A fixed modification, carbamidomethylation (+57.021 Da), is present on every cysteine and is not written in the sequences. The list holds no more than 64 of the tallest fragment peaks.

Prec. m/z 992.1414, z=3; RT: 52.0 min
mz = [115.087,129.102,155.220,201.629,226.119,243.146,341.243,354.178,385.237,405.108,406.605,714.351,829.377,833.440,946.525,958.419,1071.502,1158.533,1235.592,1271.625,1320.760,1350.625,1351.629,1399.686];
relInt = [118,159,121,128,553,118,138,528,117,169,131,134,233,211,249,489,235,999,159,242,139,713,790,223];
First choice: KLELADYLCEDPQQLSLEDTFSTMK
Conf.: probable
Other candidates: -
PTMs: only the fixed ones
Mass error: +1.2 ppm
What each peak is: 1158.53 y10; 1351.63 b11 iso1; 1350.63 b11; 226.12 internal-PQ; 354.18 internal-PQQ; 958.42 y8; 946.53 b8; 1271.63 y11; 1071.50 y9; 829.38 y7; 1399.69 y12; 833.44 b7; 405.11 internal-CED; 1235.59 b10; 129.10 y1-H2O; 714.35 y6

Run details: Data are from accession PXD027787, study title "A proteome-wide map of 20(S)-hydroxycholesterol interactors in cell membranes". In terms of species, the sample is from Mus musculus. Sample conditions: strain: NIH3T3; material: cell lysate; extract: biotinylated 20(S)-hydroxycholesterol probe pulldown. Proteins were cut into peptides with trypsin. Fragmentation | HCD.